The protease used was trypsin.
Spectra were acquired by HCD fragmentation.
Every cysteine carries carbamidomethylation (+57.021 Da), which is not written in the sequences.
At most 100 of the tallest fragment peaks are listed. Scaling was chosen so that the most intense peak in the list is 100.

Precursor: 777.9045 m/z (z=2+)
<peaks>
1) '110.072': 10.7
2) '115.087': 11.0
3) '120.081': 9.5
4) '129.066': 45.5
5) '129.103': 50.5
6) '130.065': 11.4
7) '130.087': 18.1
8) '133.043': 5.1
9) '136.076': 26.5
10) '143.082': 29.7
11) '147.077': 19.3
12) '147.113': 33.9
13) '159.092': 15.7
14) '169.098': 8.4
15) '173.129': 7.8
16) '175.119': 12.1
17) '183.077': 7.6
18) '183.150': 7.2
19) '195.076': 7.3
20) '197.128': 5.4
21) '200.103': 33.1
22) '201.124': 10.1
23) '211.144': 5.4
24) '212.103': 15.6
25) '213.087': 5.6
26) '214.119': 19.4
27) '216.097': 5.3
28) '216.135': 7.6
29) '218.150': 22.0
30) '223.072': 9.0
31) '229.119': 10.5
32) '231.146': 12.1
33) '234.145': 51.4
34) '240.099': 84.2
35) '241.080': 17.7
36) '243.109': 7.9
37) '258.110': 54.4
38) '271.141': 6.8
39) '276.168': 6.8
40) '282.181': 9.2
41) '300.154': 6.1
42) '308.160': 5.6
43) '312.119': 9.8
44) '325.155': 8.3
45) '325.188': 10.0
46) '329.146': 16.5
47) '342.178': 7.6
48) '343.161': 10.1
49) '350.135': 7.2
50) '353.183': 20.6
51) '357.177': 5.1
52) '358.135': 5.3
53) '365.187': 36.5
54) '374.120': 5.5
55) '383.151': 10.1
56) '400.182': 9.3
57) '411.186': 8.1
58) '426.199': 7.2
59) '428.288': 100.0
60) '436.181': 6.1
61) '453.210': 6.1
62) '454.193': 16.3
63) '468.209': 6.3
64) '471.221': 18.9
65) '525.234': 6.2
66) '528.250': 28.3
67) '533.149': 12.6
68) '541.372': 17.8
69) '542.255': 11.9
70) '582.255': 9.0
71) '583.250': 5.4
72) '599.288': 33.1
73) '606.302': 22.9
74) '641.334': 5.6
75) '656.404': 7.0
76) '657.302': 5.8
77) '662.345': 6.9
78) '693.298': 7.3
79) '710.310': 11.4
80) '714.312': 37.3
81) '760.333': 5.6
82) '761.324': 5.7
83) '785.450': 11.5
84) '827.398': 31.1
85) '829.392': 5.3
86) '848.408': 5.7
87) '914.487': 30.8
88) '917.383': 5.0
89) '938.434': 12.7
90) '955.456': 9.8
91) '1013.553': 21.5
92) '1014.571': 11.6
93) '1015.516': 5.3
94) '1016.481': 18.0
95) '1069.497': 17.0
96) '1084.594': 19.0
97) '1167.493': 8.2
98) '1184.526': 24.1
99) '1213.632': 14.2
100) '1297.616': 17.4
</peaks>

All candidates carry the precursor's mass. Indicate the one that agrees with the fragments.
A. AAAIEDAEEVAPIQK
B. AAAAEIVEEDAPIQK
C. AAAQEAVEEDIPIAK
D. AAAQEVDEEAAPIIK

It's C: AAAQEAVEEDIPIAK.

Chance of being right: 0.99
Annotation: a2 at 115.087, y1-H2O at 129.103, y1-NH3 at 130.087, b2 at 143.082, y1 at 147.113, y2-NH3 at 201.124, b3 at 214.119, y2 at 218.150, int(AAQ) at 271.141, int(PIA) at 282.181, int(EAV) at 300.154, b4-NH3 at 325.155, int(AQE) at 329.146, b4 at 342.178, int(EED) at 374.120, int(AAQE) at 400.182, y4 at 428.288, b5-H2O at 453.210, b5-NH3 at 454.193, b5 at 471.221, b6-NH3 at 525.234, y5 at 541.372, b6 at 542.255, y6 at 656.404, y12-H2O++ at 662.345, y8 at 914.487, y9 at 1013.553, y10 at 1084.594, y11 at 1213.632